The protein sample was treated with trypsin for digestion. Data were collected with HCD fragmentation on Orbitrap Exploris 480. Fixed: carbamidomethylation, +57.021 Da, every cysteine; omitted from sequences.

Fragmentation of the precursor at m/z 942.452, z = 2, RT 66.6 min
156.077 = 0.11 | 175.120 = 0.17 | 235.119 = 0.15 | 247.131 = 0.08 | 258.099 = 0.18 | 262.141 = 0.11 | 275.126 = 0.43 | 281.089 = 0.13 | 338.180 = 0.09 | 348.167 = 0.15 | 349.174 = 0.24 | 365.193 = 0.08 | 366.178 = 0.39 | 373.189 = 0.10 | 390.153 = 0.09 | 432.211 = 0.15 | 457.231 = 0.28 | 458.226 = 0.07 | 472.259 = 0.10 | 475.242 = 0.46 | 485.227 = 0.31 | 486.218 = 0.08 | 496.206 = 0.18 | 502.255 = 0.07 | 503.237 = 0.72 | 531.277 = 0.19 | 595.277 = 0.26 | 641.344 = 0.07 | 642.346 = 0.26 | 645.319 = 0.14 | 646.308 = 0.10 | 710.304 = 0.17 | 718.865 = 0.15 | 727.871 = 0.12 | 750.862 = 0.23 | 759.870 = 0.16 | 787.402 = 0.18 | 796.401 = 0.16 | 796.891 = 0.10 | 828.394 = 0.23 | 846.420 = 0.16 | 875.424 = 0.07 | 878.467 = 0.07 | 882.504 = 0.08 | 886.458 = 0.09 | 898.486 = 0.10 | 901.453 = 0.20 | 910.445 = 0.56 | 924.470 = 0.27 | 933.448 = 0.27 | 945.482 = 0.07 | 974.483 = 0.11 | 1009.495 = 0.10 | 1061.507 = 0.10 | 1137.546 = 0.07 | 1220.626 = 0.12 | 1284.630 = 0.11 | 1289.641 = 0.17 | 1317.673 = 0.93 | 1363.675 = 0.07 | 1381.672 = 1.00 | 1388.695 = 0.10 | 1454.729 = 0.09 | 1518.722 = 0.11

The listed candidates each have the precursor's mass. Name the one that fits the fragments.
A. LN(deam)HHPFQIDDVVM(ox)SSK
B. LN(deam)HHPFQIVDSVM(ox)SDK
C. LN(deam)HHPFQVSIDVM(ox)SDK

C, peptide LN(deam)HHPFQVSIDVM(ox)SDK.

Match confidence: 95%
Peak labels: 1381.672 = y12, 1317.673 = y12-CH4SO, 503.237 = b4, 475.242 = a4, 275.126 = int(HH), 366.178 = b3, 485.227 = b4-H2O, 933.448 = prec-H2O^2, 595.277 = y5, 349.174 = y3, 828.394 = y14^2, 750.862 = y13-H2O^2, 531.277 = y5-CH4SO, 496.206 = y4, 710.304 = y6, 1289.641 = b11, 796.401 = y14-CH4SO^2, 846.420 = y8-CH4SO, 759.870 = y13^2, 235.119 = int(HP), 348.167 = b3-H2O, 432.211 = y4-CH4SO, 645.319 = b11^2, 727.871 = y13-CH4SO^2, 1220.626 = y11-CH4SO, 1518.722 = y13, 974.483 = b8, 262.141 = y2, 1284.630 = y11, 646.308 = y6-CH4SO, 373.189 = int(PFQ), 472.259 = int(PFQV), 1061.507 = b9, 1388.695 = b12, 1009.495 = y9, 390.153 = int(N(deam)HH), 1454.729 = y13-CH4SO, 338.180 = a3, 486.218 = b4-NH3, 247.131 = int(HH-CO), 1137.546 = y10, 875.424 = b7, 1363.675 = y12-H2O